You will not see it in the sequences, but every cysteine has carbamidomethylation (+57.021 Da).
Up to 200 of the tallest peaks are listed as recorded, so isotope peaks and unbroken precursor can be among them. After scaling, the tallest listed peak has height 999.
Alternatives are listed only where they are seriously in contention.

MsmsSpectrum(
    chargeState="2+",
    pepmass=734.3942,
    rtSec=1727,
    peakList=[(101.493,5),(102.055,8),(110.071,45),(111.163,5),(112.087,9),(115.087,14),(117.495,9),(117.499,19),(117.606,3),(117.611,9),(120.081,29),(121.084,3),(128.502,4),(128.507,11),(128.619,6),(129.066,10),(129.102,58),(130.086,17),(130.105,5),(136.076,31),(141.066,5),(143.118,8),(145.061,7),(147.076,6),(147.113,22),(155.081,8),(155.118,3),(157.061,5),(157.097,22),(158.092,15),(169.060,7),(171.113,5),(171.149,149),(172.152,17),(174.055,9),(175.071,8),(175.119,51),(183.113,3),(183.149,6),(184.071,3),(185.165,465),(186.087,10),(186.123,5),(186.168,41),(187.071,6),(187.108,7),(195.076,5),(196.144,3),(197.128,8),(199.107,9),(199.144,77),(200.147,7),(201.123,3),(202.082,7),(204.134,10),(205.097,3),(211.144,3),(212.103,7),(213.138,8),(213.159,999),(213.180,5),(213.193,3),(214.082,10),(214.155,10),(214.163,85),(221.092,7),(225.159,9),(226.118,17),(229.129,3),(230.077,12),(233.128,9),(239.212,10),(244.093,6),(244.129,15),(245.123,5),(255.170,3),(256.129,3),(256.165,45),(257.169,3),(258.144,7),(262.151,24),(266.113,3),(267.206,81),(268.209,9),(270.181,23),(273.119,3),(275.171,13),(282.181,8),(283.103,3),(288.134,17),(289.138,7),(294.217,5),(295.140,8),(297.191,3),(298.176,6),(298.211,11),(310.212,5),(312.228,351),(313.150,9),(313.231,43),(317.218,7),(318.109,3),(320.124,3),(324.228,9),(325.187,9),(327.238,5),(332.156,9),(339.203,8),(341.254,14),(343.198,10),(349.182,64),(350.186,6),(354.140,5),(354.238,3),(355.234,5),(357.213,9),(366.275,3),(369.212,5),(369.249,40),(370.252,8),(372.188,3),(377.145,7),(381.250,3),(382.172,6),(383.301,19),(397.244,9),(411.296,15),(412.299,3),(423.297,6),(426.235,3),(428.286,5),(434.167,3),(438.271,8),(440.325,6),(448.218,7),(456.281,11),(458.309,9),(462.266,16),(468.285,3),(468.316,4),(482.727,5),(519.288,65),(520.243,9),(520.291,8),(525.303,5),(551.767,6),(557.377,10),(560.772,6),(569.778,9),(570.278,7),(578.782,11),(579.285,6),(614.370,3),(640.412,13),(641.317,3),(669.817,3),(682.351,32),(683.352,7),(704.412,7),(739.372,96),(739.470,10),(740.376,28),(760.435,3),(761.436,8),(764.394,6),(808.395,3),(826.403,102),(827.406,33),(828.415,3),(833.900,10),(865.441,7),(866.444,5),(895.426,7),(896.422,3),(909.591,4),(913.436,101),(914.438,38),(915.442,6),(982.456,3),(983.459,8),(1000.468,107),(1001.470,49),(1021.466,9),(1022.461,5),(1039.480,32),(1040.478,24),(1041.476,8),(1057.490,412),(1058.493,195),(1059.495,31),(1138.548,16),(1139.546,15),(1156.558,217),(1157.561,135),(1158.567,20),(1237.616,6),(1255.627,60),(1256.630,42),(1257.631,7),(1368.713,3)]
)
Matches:
#1 VLVVGSSSGYGLSSR (0.99)
Modifications: none; Mass error: +0.6 ppm; Source protein: Enoyl-[acyl-carrier-protein] reductase [NADH] (fabV, B6EHQ2)
What each peak is: 112.087 -> imm R-NH3, 129.102 -> int(VG-CO), 130.105 -> int(VG-CO) 13C, 136.076 -> imm Y, 143.118 -> int(GL-CO), 145.061 -> int(GS), 147.076 -> int(SS-CO), 157.061 -> int(SS-H2O), 157.097 -> int(VG), 158.092 -> y1-NH3, 171.113 -> int(GL), 171.149 -> int(VV-CO), 172.152 -> int(VV-CO) 13C, 175.071 -> int(SS), 175.119 -> y1, 183.113 -> int(LS-H2O), 185.165 -> a2, 186.168 -> a2 13C, 199.144 -> int(VV), 200.147 -> int(VV) 13C, 201.123 -> int(LS), 213.159 -> b2, 221.092 -> int(GY), 226.118 -> int(VGS-H2O), 244.129 -> int(VGS), 245.123 -> y2-NH3, 256.165 -> int(VVG), 257.169 -> int(VVG) 13C, 258.144 -> int(GLS), 262.151 -> y2, 294.217 -> b3-H2O, 312.228 -> b3, 313.231 -> b3 13C, 332.156 -> y3-NH3, 343.198 -> int(VVGS), 349.182 -> y3, 350.186 -> y3 13C, 369.249 -> int(LVVG), 370.252 -> int(LVVG) 13C, 383.301 -> a4, 411.296 -> b4, 412.299 -> b4 13C, 440.325 -> a5, 448.218 -> y9-H2O++, 462.266 -> y4, 468.316 -> b5, 519.288 -> y5, 520.243 -> y11-H2O++, 520.291 -> y5 13C, 569.778 -> y12-H2O++, 570.278 -> y12-H2O++ 13C, 578.782 -> y12++, 579.285 -> y12++ 13C, 682.351 -> y6, 683.352 -> y6 13C, 739.372 -> y7, 740.376 -> y7 13C, 808.395 -> y8-H2O, 826.403 -> y8, 827.406 -> y8 13C, 828.415 -> y8 13C2, 895.426 -> y9-H2O, 896.422 -> y9-H2O 13C, 913.436 -> y9, 914.438 -> y9 13C, 915.442 -> y9 13C2, 982.456 -> y10-H2O, 1000.468 -> y10, 1001.470 -> y10 13C, 1039.480 -> y11-H2O, 1040.478 -> y11-H2O 13C, 1041.476 -> y11-H2O 13C2, 1057.490 -> y11, 1058.493 -> y11 13C, 1059.495 -> y11 13C2, 1138.548 -> y12-H2O, 1139.546 -> y12-H2O 13C, 1156.558 -> y12, 1157.561 -> y12 13C, 1158.567 -> y12 13C2, 1237.616 -> y13-H2O, 1255.627 -> y13, 1256.630 -> y13 13C, 1257.631 -> y13 13C2, 1368.713 -> y14

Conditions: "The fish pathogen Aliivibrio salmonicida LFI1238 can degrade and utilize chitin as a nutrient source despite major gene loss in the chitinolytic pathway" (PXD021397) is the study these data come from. The sample derives from Aliivibrio salmonicida LFI1238. Sample details: strain: LFI1238; medium: minimal medium with 1% beta-chitin as sole carbon source; time: mid-exponential phase. Digest: trypsin. These are HCD spectra acquired on Q Exactive.